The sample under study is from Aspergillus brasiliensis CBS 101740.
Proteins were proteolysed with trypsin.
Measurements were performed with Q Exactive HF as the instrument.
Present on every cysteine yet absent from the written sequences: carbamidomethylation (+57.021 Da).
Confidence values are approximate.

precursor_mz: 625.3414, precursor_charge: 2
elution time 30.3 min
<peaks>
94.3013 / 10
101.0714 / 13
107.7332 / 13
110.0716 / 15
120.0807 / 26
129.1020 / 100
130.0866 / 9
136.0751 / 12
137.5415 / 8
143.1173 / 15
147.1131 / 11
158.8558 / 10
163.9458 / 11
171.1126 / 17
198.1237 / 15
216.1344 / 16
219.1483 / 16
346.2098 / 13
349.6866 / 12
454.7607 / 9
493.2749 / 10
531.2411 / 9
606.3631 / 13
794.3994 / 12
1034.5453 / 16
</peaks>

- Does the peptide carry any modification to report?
  Modifications to report: none.

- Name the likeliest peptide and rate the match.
  SKEDAILFAQK (confident)

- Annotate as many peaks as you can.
  imm. Q at 101.0714 | imm. F at 120.0807 | y1-H2O at 129.1020 | y1-NH3 at 130.0866 | y1 at 147.1131 | b2-H2O at 198.1237 | b2 at 216.1344 | y3 at 346.2098 | y4 at 493.2749 | b5 at 531.2411 | y5 at 606.3631 | y9 at 1034.5453

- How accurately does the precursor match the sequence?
  Expected m/z 625.3430; deviation -2.5 ppm.

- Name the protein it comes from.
  NADH dehydrogenase [ubiquinone] iron-sulfur protein 4, mitochondrial (ASPBRDRAFT_142703, A0A1L9V2U0), residues 172 to 182.